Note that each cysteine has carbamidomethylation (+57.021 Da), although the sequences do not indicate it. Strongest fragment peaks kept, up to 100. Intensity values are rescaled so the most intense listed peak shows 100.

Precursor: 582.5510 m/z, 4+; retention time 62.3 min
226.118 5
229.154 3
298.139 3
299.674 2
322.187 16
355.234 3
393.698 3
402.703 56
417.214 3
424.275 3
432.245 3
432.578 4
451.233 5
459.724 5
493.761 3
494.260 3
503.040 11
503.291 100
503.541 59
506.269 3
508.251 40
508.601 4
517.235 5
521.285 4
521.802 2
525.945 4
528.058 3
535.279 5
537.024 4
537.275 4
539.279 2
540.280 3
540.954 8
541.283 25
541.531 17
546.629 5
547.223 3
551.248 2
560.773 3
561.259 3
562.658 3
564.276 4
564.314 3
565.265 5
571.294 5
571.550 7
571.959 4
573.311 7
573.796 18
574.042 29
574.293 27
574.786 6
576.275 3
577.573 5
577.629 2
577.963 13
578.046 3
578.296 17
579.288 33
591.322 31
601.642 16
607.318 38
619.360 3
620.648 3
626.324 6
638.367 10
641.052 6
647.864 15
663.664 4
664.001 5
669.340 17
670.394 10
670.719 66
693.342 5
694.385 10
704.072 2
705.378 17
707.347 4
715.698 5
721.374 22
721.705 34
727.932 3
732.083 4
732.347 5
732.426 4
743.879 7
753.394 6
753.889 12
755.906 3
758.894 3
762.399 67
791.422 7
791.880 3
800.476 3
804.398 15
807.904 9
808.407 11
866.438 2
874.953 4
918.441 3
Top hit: RRVADNLADAVLDNPQAGERF
Confidence: almost certain
Next best: n/a
Modifications: none
Elemental formula: C98H159N33O33
Calculated mass: 2326.1778 Da
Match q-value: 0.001
Protein: MI domain-containing protein (CHLRE_09g415800v5, A0A2K3DG12)
Residues: 362-382
Taxon: Chlamydomonas reinhardtii
Precursor neutral mass: 2326.175 Da
Stretches of unproven order: R1-D5, L7-D9, A10-V11
Fragment ions:
ion	m/z
y3^2+	226.12
b5^2+	299.67
y2	322.19
y7-18^2+	393.70
y7^2+	402.70
b12^3+	432.25
b12^3+ M+1	432.58
y3	451.23
y8^2+	459.72
b9^2+	506.27
y4	508.25
b14^3+	508.60
y9^2+	517.24
b15^3+	540.95
y10-17^2+	565.27
precursor-18^4+	578.05
precursor-17^4+	578.30
y5	579.29
b11^2+	591.32
b17^3+	607.32
b18^3+	626.32
b12^2+	647.86
b19^3+	669.34
b13^2+	705.38
y6	707.35
b20^3+	721.37
b20^3+ M+1	721.71
b14-18^2+	753.39
b14-17^2+	753.89
b14^2+	762.40
y7	804.40
y15^2+	808.41
b16-17^2+	866.44
b16^2+	874.95
y8	918.44

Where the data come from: organism=Chlamydomonas reinhardtii. Conditions of this sample: run type: fraction series; strain: UTEX 90; material: whole-cell native extract; treatment: DSSO crosslinking (0.5 mM, 1 hour); extract: size exclusion chromatography fraction of native extract; fraction: SEC fraction 6. Enzyme: chymotrypsin. Recorded with CID fragmentation (instrument: Orbitrap Fusion Lumos).